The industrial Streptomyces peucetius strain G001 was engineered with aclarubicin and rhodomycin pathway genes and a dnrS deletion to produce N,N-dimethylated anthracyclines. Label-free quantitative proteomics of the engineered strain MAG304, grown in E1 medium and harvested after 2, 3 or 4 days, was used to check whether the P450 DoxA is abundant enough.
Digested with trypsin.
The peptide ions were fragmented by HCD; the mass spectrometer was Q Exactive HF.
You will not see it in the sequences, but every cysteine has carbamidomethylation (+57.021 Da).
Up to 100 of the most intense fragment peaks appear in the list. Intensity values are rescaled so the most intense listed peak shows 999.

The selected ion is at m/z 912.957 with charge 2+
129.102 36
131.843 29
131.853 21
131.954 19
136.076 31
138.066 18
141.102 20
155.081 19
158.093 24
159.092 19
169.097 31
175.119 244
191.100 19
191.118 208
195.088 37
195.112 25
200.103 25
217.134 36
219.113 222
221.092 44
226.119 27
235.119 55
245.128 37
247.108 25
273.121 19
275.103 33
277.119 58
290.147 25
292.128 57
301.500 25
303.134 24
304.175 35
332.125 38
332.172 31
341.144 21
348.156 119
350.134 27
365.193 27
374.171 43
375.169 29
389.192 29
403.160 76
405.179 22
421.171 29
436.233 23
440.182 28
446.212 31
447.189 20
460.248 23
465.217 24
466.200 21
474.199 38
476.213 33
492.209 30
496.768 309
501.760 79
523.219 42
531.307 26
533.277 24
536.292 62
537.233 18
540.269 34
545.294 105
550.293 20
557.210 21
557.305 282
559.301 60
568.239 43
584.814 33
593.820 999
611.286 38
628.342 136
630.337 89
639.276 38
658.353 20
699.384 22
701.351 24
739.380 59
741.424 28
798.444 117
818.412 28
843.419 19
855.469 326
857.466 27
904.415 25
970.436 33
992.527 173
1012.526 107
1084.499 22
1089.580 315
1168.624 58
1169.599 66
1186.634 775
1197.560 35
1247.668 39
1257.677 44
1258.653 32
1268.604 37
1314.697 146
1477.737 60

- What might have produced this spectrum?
  AFEYGAPPHGGIAPGIDR - 99%

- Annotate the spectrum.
  593.820: y12++, 1186.634: y12, 855.469: y9, 1089.580: y11, 496.768: y10++, 557.305: y5, 175.119: y1, 219.113: b2, 191.118: a2, 992.527: y10, 1314.697: y14, 628.342: y6, 348.156: b3, 798.444: y8, 545.294: y11++, 1169.599: y12-NH3, 536.292: y11-H2O++, 559.301: PPHGGI internal, 739.380: y15++, 277.119: FE internal, 1168.624: y12-H2O, 292.128: YGA internal, 235.119: PH internal, 221.092: YG internal, 1257.677: y13, 568.239: b5, 332.125: EYG-H2O internal, 639.276: b6, 611.286: a6, 1268.604: b13, 195.088: HG internal, 1197.560: b12, 970.436: b9, 584.814: y12-H2O++, 332.172: PPH internal, 136.076: Y immonium, 446.212: PPHGG internal, 169.097: AP internal, 421.171: EYGA internal, 389.192: PPHG internal, 741.424: y7, 440.182: FEY internal, 365.193: HGGI internal, 226.119: GAP internal, 350.134: EYG internal, 195.112: PP internal, 290.147: y2, 158.093: y1-NH3, 460.248: y4, 141.102: AP-CO internal, 273.121: y2-NH3, 155.081: PG internal